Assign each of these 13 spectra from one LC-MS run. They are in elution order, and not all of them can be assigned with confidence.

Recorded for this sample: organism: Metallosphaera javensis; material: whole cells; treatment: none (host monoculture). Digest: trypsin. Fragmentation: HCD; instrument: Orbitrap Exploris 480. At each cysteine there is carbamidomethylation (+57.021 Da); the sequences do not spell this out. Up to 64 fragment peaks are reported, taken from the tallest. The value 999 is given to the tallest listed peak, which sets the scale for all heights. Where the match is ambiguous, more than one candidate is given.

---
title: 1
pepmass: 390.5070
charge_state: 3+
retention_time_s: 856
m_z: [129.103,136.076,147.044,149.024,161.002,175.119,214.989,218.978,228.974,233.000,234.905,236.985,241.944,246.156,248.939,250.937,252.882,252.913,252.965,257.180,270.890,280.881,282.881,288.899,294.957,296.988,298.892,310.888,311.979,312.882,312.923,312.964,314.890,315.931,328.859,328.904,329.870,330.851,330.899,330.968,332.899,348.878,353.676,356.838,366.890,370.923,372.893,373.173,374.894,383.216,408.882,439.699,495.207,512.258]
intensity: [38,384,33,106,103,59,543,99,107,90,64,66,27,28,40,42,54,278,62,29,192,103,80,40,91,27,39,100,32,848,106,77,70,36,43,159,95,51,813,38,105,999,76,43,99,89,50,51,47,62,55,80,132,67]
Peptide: YQGDGHEHAR
Estimated confidence: 75%
Identified fragments: 136.076 = immonium Y, 175.119 = y1, 246.156 = y2, 353.676 = y6^2+, 383.216 = y3, 439.699 = y8^2+, 512.258 = y4

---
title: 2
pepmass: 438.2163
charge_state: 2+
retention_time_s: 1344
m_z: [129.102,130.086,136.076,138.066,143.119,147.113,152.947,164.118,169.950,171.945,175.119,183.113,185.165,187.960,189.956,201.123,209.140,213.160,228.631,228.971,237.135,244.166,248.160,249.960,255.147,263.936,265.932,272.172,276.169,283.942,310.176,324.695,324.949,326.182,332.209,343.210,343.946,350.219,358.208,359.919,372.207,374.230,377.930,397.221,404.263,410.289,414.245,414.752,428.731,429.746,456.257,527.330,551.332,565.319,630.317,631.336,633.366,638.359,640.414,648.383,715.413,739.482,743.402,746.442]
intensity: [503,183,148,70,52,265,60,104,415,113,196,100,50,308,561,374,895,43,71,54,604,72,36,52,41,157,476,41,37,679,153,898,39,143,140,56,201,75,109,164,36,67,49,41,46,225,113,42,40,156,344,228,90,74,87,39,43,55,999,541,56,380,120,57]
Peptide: unidentified

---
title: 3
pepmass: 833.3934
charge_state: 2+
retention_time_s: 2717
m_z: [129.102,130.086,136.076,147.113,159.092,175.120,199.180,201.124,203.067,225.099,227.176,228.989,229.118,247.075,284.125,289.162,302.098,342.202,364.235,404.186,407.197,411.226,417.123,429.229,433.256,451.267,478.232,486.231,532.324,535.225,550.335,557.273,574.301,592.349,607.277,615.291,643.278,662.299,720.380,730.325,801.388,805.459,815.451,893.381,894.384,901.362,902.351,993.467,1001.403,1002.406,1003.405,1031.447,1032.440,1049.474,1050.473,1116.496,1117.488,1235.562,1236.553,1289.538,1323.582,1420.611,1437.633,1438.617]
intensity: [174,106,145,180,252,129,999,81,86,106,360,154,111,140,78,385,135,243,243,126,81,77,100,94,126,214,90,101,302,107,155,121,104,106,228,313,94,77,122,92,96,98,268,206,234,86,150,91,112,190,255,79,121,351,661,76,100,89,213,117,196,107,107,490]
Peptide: none found

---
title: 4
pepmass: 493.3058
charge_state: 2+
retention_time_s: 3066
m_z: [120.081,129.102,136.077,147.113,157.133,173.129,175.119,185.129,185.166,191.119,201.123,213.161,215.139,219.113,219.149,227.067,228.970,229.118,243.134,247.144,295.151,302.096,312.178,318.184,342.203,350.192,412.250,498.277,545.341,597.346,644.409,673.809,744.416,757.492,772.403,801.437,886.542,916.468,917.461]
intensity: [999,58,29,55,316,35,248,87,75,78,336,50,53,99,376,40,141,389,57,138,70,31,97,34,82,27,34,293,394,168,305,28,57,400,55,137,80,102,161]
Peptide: VEIVERIK
Estimated confidence: 90%
Identified fragments: 129.102 = y1-H2O, 147.113 = y1, 201.123 = a2, 229.118 = b2, 342.203 = b3, 545.341 = y4, 644.409 = y5, 757.492 = y6, 886.542 = y7
Further peaks fit a co-eluting peptide: VFAIEDGFVSVHR [z=3] - 175.119 = y1, 247.144 = b2, 312.178 = y2, 318.184 = b3, 498.277 = y4, 597.346 = y5, 744.416 = y6, 801.437 = y7, 916.468 = y8

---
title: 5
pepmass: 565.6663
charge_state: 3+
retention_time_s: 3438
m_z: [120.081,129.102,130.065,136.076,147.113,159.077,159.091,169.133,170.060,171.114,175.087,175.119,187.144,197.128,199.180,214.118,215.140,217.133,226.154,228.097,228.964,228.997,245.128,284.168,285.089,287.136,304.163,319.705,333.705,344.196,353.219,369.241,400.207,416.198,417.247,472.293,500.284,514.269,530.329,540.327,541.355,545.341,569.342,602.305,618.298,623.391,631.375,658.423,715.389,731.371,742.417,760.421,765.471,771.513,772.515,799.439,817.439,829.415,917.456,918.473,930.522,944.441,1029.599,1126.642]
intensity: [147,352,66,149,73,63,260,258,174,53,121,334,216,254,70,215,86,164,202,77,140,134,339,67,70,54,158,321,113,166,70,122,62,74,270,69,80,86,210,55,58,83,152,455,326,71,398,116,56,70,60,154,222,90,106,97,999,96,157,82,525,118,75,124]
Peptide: unassigned

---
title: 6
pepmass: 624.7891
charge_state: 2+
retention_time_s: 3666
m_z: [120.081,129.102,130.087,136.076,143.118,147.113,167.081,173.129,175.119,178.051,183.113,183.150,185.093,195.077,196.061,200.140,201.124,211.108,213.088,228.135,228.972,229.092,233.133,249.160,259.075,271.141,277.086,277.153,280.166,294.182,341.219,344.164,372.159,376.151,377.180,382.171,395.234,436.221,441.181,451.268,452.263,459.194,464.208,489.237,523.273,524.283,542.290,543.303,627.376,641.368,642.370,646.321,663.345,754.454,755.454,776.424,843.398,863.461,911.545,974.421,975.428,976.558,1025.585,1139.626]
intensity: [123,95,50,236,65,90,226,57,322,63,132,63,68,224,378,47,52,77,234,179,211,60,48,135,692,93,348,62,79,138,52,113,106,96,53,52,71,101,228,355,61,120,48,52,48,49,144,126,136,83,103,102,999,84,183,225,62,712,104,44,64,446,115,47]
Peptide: unassigned

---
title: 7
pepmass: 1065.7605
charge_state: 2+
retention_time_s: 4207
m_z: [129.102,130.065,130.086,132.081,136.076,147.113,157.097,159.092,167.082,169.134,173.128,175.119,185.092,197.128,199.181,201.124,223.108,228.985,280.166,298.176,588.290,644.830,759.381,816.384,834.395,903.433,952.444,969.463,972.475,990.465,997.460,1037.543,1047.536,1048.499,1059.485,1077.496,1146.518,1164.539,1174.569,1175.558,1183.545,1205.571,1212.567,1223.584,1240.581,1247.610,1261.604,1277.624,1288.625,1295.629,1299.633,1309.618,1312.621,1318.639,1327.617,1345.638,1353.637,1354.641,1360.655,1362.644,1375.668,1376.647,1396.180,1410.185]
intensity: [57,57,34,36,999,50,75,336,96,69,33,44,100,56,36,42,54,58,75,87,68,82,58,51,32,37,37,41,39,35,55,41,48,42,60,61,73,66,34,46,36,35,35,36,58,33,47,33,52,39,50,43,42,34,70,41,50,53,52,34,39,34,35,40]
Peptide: not identified

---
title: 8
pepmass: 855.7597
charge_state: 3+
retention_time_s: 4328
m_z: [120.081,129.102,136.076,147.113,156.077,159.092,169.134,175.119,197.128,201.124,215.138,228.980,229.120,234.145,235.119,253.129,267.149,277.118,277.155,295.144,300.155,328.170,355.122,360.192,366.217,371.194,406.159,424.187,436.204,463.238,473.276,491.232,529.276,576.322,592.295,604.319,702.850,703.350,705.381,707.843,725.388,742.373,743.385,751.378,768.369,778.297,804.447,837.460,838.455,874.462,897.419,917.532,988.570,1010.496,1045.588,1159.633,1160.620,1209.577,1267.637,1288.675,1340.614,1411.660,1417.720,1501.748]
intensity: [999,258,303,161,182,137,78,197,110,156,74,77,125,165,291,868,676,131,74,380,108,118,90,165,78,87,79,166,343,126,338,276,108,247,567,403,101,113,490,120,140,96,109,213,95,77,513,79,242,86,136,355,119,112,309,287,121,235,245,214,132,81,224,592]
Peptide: unidentified
Part of the spectrum fits: FFEENGAIVIGVSDSK [z=2] - 147.113 = y1, 234.145 = y2, 295.144 = b2, 424.187 = b3, 436.204 = y4, 592.295 = y6, 705.381 = y7, 804.447 = y8, 917.532 = y9, 988.570 = y10, 1045.588 = y11, 1159.633 = y12, 1288.675 = y13, 1417.720 = y14

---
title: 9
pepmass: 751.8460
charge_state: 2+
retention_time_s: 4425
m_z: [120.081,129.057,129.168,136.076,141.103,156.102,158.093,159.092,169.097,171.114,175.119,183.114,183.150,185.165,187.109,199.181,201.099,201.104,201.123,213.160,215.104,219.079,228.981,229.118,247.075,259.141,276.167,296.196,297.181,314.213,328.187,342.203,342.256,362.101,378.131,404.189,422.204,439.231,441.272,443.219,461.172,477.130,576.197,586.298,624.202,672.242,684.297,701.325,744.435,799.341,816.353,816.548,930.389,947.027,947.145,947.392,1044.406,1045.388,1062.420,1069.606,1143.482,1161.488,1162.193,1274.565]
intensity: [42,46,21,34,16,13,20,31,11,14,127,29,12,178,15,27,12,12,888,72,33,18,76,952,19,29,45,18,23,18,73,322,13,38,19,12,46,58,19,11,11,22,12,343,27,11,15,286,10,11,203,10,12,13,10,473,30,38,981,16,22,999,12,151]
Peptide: DLIVDM[Oxidation]DEFYAR
Estimated confidence: 80%
Identified fragments: 120.081 = immonium F, 136.076 = immonium Y, 158.093 = y1-NH3, 175.119 = y1, 185.165 = int. IV-CO, 187.109 = int. VD-CO, 201.123 = a2, 213.160 = int. IV, 215.104 = int. VD, 229.118 = b2, 328.187 = int. IVD, 342.203 = b3, 441.272 = b4, 1044.406 = y8-H2O, 1045.388 = y8-NH3, 1062.420 = y8, 1143.482 = y9-H2O, 1161.488 = y9, 1274.565 = y10

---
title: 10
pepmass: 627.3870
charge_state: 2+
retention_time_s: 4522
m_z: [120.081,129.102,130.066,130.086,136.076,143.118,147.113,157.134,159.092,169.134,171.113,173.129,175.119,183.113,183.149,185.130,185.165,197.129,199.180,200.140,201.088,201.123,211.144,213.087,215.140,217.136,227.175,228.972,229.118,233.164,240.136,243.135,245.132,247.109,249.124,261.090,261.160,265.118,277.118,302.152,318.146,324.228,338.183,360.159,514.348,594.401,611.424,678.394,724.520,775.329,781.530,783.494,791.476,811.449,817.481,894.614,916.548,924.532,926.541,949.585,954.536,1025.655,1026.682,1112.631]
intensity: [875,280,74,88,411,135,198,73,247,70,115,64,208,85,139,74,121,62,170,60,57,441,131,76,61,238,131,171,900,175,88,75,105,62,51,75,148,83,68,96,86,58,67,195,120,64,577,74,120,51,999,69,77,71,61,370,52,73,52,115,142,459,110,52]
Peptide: not identified

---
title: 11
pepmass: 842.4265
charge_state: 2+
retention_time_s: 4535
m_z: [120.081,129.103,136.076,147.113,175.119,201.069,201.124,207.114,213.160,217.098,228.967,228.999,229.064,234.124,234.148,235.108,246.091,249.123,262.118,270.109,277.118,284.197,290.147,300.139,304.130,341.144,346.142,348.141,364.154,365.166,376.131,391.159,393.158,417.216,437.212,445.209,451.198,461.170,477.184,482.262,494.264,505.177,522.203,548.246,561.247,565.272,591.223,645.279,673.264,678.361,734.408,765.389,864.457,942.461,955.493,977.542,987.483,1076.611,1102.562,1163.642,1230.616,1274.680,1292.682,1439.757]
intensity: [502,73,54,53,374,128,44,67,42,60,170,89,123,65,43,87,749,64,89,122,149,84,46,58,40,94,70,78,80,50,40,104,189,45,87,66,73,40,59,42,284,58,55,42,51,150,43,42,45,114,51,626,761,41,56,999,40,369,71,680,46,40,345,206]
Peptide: FSFSIFGQYLPYSK
Estimated confidence: 80%
Identified fragments: 120.081 = immonium F, 129.103 = y1-H2O, 136.076 = immonium Y, 147.113 = y1, 207.114 = a2, 217.098 = b2-H2O, 234.148 = y2, 235.108 = b2, 451.198 = b4-H2O, 494.264 = y4, 955.493 = y8, 1102.562 = y9

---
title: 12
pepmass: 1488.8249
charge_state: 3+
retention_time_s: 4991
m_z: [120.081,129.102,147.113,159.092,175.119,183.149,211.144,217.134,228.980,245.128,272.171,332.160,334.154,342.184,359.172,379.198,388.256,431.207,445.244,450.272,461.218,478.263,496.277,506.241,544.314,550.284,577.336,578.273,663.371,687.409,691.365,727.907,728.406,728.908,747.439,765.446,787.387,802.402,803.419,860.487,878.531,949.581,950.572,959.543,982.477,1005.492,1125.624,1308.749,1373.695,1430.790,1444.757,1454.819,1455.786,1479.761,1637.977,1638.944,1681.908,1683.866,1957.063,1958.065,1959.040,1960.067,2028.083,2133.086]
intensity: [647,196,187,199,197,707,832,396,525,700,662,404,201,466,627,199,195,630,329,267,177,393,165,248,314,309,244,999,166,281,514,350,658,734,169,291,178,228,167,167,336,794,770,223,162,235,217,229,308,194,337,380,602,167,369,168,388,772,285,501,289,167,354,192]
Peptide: none found

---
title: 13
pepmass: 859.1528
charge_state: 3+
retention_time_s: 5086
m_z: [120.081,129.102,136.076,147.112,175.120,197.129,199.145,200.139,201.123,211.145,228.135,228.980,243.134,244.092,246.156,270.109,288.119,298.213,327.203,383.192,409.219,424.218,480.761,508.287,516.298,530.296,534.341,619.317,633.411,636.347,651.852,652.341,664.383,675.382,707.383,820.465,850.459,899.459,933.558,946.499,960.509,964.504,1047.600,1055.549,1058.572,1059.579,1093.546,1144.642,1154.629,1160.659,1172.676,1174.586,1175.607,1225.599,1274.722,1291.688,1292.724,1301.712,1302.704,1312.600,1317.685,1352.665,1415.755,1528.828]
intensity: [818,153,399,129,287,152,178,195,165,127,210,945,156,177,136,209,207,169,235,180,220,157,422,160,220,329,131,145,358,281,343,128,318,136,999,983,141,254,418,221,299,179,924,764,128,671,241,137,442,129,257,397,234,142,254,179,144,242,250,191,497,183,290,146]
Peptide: not identified